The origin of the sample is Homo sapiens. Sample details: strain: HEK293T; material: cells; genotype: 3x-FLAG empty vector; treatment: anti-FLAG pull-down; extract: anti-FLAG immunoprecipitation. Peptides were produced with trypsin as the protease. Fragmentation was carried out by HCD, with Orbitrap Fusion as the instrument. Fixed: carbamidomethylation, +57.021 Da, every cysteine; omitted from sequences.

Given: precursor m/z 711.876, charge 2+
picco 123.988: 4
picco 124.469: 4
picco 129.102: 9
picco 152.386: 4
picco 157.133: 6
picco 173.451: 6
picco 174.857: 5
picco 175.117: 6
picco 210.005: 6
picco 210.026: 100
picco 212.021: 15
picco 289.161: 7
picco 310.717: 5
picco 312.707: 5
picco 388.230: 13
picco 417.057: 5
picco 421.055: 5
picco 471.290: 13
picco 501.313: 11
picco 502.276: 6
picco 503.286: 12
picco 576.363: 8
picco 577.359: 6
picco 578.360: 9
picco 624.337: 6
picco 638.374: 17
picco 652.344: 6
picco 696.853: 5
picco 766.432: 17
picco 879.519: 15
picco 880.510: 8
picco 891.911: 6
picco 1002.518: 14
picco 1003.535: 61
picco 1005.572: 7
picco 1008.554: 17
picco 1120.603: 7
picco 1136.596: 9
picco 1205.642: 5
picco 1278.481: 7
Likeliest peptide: ASQQEIQHIVNR - 99%
Elemental formula: C59H99N21O20 | Theoretical neutral mass: 1421.7375 Da | Explained intensity: 25% | Backbone bonds with an ion: 9 of 11 | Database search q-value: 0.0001 | Species: Homo sapiens | Observed mass: 1421.737 Da
Peak annotations:
766.432	y6
1008.554	y8
638.374	y5
879.519	y7
388.230	y3
501.313	y4
1136.596	y9
289.161	y2
624.337	y10-NH3 2+
175.117	y1